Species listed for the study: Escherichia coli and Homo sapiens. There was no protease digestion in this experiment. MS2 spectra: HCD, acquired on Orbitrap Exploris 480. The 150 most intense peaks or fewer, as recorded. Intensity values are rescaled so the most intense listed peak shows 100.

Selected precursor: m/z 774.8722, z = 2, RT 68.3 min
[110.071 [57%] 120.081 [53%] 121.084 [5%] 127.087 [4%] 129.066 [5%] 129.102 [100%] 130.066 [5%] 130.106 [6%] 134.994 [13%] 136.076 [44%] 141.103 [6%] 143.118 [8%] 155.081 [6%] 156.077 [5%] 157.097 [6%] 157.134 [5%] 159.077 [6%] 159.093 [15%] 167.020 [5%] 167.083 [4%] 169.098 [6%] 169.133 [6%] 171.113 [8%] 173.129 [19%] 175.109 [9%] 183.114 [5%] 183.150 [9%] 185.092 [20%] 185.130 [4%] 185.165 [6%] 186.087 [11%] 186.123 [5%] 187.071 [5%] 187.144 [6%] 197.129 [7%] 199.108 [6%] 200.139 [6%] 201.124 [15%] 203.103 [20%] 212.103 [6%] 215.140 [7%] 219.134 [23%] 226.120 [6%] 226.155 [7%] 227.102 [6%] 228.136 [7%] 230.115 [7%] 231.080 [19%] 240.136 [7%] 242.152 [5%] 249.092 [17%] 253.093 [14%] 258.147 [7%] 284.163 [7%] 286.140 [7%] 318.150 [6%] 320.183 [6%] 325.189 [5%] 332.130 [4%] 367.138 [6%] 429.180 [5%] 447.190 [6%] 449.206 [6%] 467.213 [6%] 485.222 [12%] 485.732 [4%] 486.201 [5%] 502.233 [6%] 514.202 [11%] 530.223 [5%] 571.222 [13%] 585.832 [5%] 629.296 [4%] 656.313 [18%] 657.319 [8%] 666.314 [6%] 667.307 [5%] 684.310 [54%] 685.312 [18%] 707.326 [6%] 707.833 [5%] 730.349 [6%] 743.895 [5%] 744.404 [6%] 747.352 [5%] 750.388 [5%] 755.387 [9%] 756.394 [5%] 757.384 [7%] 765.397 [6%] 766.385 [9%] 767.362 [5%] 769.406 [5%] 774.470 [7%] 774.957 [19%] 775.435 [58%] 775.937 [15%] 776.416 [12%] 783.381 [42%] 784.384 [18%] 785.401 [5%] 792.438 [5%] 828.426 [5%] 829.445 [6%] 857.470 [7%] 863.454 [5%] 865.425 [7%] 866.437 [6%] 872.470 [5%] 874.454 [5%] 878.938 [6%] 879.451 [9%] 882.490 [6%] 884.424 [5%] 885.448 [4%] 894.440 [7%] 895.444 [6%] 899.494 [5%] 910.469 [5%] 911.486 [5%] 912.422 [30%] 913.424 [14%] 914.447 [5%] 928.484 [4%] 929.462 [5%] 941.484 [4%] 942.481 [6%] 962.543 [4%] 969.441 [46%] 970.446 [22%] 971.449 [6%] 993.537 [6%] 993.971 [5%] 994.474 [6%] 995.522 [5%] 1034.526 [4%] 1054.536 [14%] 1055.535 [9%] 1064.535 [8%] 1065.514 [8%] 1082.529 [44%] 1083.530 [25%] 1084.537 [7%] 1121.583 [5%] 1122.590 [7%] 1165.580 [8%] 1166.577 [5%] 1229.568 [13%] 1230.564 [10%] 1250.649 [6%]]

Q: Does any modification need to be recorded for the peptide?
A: Yes. Modification(s): oxidation on M11.

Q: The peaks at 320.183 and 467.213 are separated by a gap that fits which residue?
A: They sit 147.030 apart, and that matches methionine (M) with oxidation (residue mass 147.035).

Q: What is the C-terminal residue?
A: Valine, symbol V.

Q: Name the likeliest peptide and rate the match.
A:
1. HDNFGIVEGLM(+15.99)TTV [very strong, 99%]

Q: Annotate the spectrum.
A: 110.07 immonium H, 684.31 b6, 120.08 immonium F, 969.44 b9, 1082.53 b10, 783.38 b7, 912.42 b8, 1083.53 b10 isotope, 219.13 y2, 970.45 b9 isotope, 203.10 int(TT), 185.09 int(TT-H2O), 231.08 int(M(+15.99)T-H2O), 685.31 b6 isotope, 656.31 a6, 784.38 b7 isotope, 249.09 int(M(+15.99)T), 201.12 y2-H2O, 253.09 b2, 913.42 b8 isotope, 1054.54 a10, 1229.57 b11, 571.22 b5, 485.22 b9++, 514.20 b4, 1230.56 b11 isotope, 755.39 a7, 1055.54 a10 isotope, 175.11 int(TT-CO), 143.12 int(GI-CO), 657.32 a6 isotope, 1064.54 b10-H2O, 1065.51 b10-NH3, 171.11 int(GI), 1084.54 b10 2nd isotope, 865.43 y8, 286.14 int(VEG), 449.21 y4-H2O, 367.14 b3, 971.45 b9 2nd isotope, 320.18 y3, 447.19 int(EGLM(+15.99)), 318.15 int(GLM(+15.99)), 707.33 b13-H2O++, 467.21 y4, 159.08 int(EG-CO), 121.08 immonium F isotope, 756.39 a7 isotope, 187.07 int(EG), 884.42 a8, 707.83 b13-H2O++ isotope